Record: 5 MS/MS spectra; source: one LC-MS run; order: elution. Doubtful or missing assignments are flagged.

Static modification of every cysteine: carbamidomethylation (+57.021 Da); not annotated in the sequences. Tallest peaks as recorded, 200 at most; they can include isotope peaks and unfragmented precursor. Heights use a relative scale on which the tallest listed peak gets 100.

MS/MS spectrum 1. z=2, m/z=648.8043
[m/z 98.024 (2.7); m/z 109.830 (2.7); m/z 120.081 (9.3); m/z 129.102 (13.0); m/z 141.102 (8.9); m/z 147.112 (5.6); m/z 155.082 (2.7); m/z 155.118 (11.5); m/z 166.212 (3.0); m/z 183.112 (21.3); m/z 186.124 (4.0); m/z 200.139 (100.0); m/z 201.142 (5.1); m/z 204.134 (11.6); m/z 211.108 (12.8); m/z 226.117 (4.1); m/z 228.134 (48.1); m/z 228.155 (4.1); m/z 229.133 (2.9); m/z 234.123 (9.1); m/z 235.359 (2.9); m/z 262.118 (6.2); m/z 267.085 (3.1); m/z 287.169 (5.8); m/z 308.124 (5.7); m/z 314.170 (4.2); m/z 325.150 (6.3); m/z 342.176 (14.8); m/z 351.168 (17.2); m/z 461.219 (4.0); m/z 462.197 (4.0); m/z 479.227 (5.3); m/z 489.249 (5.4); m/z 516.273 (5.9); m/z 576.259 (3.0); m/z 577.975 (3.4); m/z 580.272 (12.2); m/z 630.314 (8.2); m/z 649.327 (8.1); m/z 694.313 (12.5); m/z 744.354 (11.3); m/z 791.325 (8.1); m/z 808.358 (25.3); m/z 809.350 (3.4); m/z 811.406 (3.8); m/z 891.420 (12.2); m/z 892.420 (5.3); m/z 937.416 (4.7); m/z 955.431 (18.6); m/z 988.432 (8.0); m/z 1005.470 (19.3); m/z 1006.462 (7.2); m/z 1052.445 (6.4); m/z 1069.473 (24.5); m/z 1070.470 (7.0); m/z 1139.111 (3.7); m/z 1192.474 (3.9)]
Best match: NLNSYIGDMNR (35%)
Observed mass: 1295.594 Da
Ions assigned:
ion	m/z
a_2	200.139
a_2 isotope	201.142
b_2-NH3	211.108
b_2	228.134
b_3-NH3	325.150
b_3	342.176
b_7-H2O	744.354
y_8-H2O	937.416
y_8	955.431
y_9-NH3	1052.445
y_9	1069.473
y_9 isotope	1070.470

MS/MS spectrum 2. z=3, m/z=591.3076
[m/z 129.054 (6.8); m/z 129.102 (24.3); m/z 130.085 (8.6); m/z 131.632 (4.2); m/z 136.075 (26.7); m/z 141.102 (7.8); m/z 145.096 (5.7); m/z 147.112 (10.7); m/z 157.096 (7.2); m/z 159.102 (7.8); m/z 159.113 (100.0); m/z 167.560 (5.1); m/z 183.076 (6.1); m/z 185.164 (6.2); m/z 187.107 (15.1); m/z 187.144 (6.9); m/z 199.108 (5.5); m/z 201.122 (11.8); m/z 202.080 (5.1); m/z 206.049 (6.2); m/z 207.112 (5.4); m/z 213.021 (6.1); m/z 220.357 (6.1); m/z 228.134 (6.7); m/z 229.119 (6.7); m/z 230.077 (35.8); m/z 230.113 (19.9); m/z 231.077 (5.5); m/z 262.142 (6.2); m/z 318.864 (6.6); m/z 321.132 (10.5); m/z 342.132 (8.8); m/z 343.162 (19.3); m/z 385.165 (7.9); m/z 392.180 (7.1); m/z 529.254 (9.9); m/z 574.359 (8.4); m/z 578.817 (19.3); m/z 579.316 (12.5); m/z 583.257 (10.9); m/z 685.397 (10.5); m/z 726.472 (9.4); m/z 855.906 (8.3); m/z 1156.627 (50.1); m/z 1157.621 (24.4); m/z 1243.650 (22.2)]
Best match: SVDNLSPEDLQALKDK (90%)
Modifications: none; Elemental formula: C75H126N20O29; Monoisotopic mass: 1770.9000 Da; Taxon: Pseudoramibacter alactolyticus; Observed mass: 1770.901 Da
Ions assigned:
ion	m/z
y_1-H2O	129.102
y_1-NH3	130.085
y_1	147.112
a_2	159.113
b_2	187.107
internal LS	201.122
internal DN-CO	202.080
internal NL	228.134
internal DL	229.119
internal DN	230.077
y_2	262.142
internal PED	342.132
internal DNL	343.162
b_5	529.254
y_5	574.359
y_10++	578.817
y_10++ isotope	579.316
y_6-NH3	685.397
y_10	1156.627
y_10 isotope	1157.621
y_11	1243.650

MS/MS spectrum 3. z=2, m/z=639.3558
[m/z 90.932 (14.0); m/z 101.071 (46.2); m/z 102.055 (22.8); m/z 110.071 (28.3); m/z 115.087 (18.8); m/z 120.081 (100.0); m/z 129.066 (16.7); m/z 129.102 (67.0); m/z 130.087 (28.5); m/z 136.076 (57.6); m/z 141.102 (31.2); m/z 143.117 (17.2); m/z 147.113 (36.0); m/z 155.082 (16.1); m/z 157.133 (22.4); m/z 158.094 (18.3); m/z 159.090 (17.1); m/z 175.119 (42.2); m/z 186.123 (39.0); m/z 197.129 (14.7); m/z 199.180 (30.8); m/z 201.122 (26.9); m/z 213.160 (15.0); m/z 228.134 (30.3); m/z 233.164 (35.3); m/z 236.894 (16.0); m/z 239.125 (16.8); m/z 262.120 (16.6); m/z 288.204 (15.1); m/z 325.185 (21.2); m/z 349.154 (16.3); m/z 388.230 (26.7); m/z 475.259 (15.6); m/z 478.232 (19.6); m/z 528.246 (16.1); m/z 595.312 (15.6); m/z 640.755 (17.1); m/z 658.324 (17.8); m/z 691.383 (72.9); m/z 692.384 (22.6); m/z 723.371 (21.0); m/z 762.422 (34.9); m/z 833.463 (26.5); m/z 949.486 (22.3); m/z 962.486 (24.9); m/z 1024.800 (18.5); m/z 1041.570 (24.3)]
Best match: no confident match
Observed mass: 1276.697 Da

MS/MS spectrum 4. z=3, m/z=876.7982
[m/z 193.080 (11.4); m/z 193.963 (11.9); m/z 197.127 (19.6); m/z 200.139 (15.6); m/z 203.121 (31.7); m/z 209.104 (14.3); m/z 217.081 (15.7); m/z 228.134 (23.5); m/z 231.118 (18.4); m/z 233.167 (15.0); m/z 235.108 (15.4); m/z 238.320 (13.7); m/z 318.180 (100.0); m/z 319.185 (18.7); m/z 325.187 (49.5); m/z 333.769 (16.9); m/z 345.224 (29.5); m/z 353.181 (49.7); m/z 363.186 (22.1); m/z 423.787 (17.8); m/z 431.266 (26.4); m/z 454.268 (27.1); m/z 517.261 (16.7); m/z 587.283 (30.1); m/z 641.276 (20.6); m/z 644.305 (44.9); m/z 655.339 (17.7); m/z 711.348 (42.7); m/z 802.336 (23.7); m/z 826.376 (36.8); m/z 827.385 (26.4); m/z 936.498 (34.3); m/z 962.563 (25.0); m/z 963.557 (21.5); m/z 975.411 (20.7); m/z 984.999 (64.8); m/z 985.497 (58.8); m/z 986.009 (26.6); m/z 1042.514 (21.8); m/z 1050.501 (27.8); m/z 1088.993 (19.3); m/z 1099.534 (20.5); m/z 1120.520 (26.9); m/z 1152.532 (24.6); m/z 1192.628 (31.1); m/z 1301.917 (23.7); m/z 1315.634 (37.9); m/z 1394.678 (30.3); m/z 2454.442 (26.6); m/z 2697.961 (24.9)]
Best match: no confident match
Observed mass: 2627.373 Da

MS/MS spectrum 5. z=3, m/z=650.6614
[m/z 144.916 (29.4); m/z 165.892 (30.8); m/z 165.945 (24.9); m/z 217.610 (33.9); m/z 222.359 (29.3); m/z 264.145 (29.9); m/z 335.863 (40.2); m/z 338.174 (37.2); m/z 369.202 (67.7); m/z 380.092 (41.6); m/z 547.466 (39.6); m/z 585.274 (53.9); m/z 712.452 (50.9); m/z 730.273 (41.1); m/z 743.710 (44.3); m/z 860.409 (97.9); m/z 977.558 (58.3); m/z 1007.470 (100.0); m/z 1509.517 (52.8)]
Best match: VGPGAMFVAIFGFATDGHR (60%)
Observed mass: 1948.962 Da
Ions assigned:
ion	m/z
y_3	369.202
y_5	585.274
y_8	860.409
y_9	1007.470

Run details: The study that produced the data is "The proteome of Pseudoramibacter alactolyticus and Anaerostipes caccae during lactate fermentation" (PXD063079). Organisms in this study: Anaerostipes caccae and Pseudoramibacter alactolyticus. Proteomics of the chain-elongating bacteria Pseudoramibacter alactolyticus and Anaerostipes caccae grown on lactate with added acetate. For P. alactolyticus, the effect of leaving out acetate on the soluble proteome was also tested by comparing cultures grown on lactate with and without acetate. The peptides come from proteins digested with trypsin. Instrument = Q Exactive; fragmentation = HCD.